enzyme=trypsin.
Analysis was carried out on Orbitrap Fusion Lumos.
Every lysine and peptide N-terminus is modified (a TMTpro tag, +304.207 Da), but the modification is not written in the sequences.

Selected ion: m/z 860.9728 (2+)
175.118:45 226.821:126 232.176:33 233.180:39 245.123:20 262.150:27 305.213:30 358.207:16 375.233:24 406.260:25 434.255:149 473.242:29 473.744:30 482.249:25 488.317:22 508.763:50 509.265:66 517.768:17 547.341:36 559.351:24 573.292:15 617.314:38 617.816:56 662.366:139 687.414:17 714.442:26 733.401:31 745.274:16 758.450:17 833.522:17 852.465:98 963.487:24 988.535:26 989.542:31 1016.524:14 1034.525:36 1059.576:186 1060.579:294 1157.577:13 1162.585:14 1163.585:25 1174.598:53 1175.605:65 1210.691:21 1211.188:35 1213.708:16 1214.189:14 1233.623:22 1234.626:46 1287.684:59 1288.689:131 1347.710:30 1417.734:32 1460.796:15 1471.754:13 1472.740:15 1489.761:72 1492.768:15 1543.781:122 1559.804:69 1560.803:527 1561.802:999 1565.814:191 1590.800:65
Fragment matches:
  175.118 y1
  245.123 y2-NH3
  262.150 y2
  305.213 whole tag
  358.207 y3-NH3
  375.233 y3
  406.260 a1
  434.255 b1
  488.317 y4
  547.341 b2
  559.351 y5
  662.366 b3
  687.414 y6
  733.401 b4
  758.450 y7
  852.465 precursor-NH3²⁺
  963.487 b6
  988.535 y9
  989.542 y9 M+1
  1016.524 b7-H2O
  1034.525 b7
  1059.576 y10
  1157.577 y11-NH3
  1162.585 b8
  1174.598 y11
  1175.605 y11 M+1
  1233.623 b9
  1287.684 y12
Rank 1: ELDAETAQAIISR
Confidence in the match: 0.99
Calculated mass: 1719.9328 Da
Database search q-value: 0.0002